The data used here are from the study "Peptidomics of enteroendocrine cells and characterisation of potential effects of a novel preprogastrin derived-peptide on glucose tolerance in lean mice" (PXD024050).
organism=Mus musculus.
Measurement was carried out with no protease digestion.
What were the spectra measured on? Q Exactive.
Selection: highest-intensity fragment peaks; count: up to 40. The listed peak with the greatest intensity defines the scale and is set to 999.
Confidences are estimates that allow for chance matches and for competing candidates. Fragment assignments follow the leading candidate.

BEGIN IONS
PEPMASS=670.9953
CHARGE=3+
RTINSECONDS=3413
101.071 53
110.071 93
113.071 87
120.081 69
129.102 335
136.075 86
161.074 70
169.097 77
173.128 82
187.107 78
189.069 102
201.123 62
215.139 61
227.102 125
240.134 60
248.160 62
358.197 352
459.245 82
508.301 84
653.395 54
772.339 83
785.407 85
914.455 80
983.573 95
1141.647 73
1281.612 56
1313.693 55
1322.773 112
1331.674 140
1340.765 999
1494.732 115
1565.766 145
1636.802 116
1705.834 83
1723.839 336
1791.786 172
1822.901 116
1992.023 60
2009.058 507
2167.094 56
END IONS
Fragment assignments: 110.071 immonium H, 136.075 immonium Y, 161.074 a2, 189.069 b2, 508.301 y4, 785.407 y6, 914.455 y7, 1331.674 y11, 1494.732 y12, 1565.766 y13, 1636.802 y14, 1705.834 y15-H2O, 1723.839 y15, 1822.901 y16
First choice: GMVSAAYTSTKENYPHVR
Confidence: 0.99
Modifications: none
Molecular formula: C87H135N25O28S
Error: +0.6 ppm
Cleavages seen: 9 of 17
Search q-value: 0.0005
Residues the ladder does not order: G1-M2, T8-K11, N13-Y14, P15-R18